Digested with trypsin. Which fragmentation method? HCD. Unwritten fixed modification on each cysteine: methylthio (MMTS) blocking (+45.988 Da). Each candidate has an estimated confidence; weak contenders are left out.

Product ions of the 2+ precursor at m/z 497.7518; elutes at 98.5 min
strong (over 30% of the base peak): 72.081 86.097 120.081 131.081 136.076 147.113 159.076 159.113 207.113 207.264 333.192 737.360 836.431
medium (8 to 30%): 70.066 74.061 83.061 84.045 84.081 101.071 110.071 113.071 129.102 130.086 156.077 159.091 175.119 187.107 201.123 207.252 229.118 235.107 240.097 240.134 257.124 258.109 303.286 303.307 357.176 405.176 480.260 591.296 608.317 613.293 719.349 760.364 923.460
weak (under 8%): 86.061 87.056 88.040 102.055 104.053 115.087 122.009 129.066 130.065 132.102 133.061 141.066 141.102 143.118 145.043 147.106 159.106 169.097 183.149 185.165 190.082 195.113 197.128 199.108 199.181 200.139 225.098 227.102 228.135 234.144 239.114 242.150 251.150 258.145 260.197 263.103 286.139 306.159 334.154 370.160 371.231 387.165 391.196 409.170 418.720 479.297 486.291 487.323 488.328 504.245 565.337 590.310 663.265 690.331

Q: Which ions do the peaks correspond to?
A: 72.081 = V immonium, 84.045 = E-18 immonium, 84.081 = K-17 immonium, 101.071 = Q immonium, 102.055 = E immonium, 120.081 = F immonium, 129.102 = y(1)-18, 130.086 = y(1)-17, 131.081 = a(2), 141.066 = b(2)-18, 147.113 = y(1), 159.076 = b(2), 159.091 = W immonium, 159.113 = internal-SV-28, 169.097 = internal-SV-18, 187.107 = internal-SV, 201.123 = internal-VE-28, 229.118 = internal-VE, 240.097 = internal-EQ-18, 240.134 = b(3)-18, 258.109 = internal-EQ, 258.145 = b(3), 306.159 = internal-FW-28, 333.192 = y(2), 334.154 = internal-FW, 357.176 = internal-VEQ, 387.165 = internal-EQF-18, 405.176 = internal-EQF, 418.720 = y(6)^2, 480.260 = y(3), 504.245 = internal-VEQF, 590.310 = y(4)-18, 591.296 = y(4)-17, 608.317 = y(4), 719.349 = y(5)-18, 737.360 = y(5), 836.431 = y(6), 923.460 = y(7)

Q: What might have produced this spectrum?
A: {"ASVEQFWK": 0.99}